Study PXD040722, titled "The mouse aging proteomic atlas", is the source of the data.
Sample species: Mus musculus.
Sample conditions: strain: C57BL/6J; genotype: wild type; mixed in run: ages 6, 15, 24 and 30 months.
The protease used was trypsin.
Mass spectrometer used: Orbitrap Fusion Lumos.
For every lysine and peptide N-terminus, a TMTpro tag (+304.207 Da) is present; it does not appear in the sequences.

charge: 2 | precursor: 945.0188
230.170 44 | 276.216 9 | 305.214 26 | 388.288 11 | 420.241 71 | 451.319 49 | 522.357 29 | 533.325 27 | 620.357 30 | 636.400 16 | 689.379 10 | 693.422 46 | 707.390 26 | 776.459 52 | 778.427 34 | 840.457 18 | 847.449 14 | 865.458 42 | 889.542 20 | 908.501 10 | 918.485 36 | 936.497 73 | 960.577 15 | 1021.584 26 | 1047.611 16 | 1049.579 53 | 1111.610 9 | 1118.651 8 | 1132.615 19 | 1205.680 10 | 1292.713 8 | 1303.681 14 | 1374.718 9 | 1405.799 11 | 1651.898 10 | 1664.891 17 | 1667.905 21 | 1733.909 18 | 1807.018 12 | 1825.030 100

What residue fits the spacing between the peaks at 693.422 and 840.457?
They sit 147.035 apart, and that matches methionine (M) with oxidation (residue mass 147.035).

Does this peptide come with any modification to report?
Yes, it is modified: oxidation on M9.

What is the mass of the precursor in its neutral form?
Computed: 1888.023 Da. Method: (m/z − 1.00728) × 2.

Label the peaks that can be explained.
[(451.319, "y(1) +K"), (522.357, "y(2) +A"), (636.400, "y(3) +N"), (693.422, "y(4) +G"), (840.457, "y(5) +M(+15.99)"), (1111.610, "y(8) +SAI"), (420.241, "b(1) +D"), (533.325, "b(2) +L"), (620.357, "b(3) +S"), (707.390, "b(4) +S"), (778.427, "b(5) +A"), (865.458, "b(6) +S"), (936.497, "b(7) +A"), (1049.579, "b(8) +I"), (776.459, "y(5)-64"), (889.542, "y(6)-64"), (960.577, "y(7)-64"), (1047.611, "y(8)-64"), (1118.651, "y(9)-64"), (1205.680, "y(10)-64"), (1292.713, "y(11)-64"), (1405.799, "y(12)-64"), (689.379, "b(4)-18"), (847.449, "b(6)-18"), (918.485, "b(7)-18"), (1132.615, "b(9)-64"), (1303.681, "b(11)-64"), (1374.718, "b(12)-64"), (908.501, "a(7)"), (1021.584, "a(8)"), (305.214, "intact tag")]

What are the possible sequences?
DLSSASAIM(+15.99)GNAK
Probability correct: 0.99

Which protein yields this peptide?
Hemoglobin subunit beta-1 (Hbb-b1, P02088), residues 48 to 60 (shared; other genes: 3).

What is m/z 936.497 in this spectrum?
The ion b(7) gives the peak at m/z 936.497; it corresponds to the first 7 residues (DLSSASA), charge 1+.

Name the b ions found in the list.
b1, b2, b3, b4, b5, b6, b7 and b8.

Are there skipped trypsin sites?
Count: 0.